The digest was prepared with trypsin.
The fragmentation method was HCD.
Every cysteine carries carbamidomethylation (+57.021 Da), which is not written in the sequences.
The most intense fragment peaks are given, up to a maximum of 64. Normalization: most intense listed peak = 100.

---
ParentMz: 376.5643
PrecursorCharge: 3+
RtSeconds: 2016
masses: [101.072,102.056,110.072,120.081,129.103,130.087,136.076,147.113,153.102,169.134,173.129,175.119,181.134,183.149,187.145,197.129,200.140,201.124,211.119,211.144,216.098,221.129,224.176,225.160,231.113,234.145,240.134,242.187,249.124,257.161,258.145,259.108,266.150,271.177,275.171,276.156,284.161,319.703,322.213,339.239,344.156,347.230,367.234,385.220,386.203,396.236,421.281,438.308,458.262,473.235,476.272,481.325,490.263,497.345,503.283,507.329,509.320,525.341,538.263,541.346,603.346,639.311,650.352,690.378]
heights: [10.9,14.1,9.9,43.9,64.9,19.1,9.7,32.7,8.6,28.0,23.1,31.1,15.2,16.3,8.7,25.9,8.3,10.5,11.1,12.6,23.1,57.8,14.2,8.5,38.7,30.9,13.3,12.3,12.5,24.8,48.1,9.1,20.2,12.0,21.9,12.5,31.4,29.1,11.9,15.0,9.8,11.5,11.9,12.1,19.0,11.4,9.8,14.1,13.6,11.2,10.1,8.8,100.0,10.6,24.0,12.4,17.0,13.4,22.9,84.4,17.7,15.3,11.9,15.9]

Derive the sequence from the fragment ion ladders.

The neutral mass of the precursor (m/z 376.5643, 3+) is 1126.671 Da.

y ladder, starting at 19.018 for water plus a proton, read from the C-terminus:
y1 147.113: +128.095 = K
y2 275.171: +128.058 = Q
y4 490.263: +215.092 = possibly N + T, or Q + S (order not shown)
y5 603.346: +113.083 = L/I
y6 690.378: +87.032 = S
Gap between the last y ion and the whole peptide (MH+): 437.30 = a gap (residues unknown)

b series, N-terminal end first, starting from the mass of a proton (1.007):
b2 242.187: +241.180 = possibly K + L/I (order not shown)
b3 339.239: +97.052 = P
b4 438.308: +99.069 = V
b5 525.341: +87.033 = S

These singly charged ions give only part of the sequence: <gap 241.180>PVSL<gap 215.092>QK. L = Leu or Ile.

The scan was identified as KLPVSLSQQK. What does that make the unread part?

KL accounts for the 241.180 gap (calc. 241.179).
SQ accounts for the 215.092 gap (calc. 215.091).
The peptide's calculated mass is 1126.671 Da.

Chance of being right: 99%
Interpreted peaks:
- Q immonium, 101.072
- y1-H2O, 129.103
- y1-NH3, 130.087
- y1, 147.113
- b4-NH3^2+, 211.144
- b2-H2O, 224.176
- b2-NH3, 225.160
- b2, 242.187
- y2-H2O, 257.161
- y2-NH3, 258.145
- int PVS-H2O, 266.150
- y2, 275.171
- int PVS, 284.161
- b3-NH3, 322.213
- b3, 339.239
- int SQQ, 344.156
- y3-H2O, 385.220
- y3-NH3, 386.203
- b4-NH3, 421.281
- b4, 438.308
- y4-NH3, 473.235
- y4, 490.263
- a5, 497.345
- b5-H2O, 507.329
- b5, 525.341
- y5, 603.346
- y6, 690.378